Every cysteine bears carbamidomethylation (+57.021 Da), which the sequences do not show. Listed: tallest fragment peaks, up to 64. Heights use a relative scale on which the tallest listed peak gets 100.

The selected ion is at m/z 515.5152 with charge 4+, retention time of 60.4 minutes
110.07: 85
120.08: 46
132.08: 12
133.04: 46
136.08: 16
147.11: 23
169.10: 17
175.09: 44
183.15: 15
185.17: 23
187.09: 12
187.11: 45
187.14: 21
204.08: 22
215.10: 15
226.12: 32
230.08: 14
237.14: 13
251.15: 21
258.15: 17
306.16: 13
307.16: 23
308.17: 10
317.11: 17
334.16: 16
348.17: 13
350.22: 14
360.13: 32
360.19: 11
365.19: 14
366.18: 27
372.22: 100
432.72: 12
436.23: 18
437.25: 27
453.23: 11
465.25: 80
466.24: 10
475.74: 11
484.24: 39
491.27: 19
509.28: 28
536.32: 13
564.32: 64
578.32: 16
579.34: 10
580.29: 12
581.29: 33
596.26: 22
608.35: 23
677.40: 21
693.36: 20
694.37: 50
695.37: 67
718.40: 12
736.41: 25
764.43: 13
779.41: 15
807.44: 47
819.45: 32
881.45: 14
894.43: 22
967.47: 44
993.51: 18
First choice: VDLHVISNDVCAQVHPQK
Assignment confidence: near certain
Mods: only the fixed ones | Monoisotopic mass: 2058.0317 Da | Error: +0.0 ppm | Intensity explained: 60% | Bonds covered: 13 of 17 | Protein match: Prostate-specific antigen (KLK3, P07288) | Protein positions: 174-191 | Measured neutral mass: 2058.032 Da
Fragment matches: 372.22 = y3; 110.07 = H immonium; 465.25 = b4; 564.32 = b5; 807.44 = y7; 133.04 = C(cam) immonium; 187.11 = a2; 967.47 = y8; 484.24 = y8++; 360.13 = internal CAQ; 226.12 = internal PQ; 509.28 = y4; 437.25 = a4; 366.18 = internal DLH; 736.41 = y6; 608.35 = y5; 147.11 = y1; 251.15 = internal LH; 677.40 = b6; 491.27 = y4-H2O; 993.51 = b9; 436.23 = internal AQVH; 258.15 = y2-NH3; 317.11 = internal SND; 215.10 = b2; 365.19 = internal QVH; 230.08 = internal ND; 350.22 = internal LHV; 764.43 = b7; 237.14 = internal HV; 536.32 = a5; 475.74 = y8-NH3++

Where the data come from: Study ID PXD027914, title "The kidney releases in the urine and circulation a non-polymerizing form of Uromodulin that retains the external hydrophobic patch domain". Sample from Homo sapiens. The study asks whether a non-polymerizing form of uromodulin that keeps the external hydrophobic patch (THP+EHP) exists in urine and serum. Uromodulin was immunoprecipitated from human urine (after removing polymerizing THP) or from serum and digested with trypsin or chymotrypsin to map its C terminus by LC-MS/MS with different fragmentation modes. The sample: material: urine; method: Orbitrap Exploris 480, FAIMS 3 compensation voltages, 180 min gradient. Proteolytic enzyme: trypsin. MS2 fragmentation method: HCD.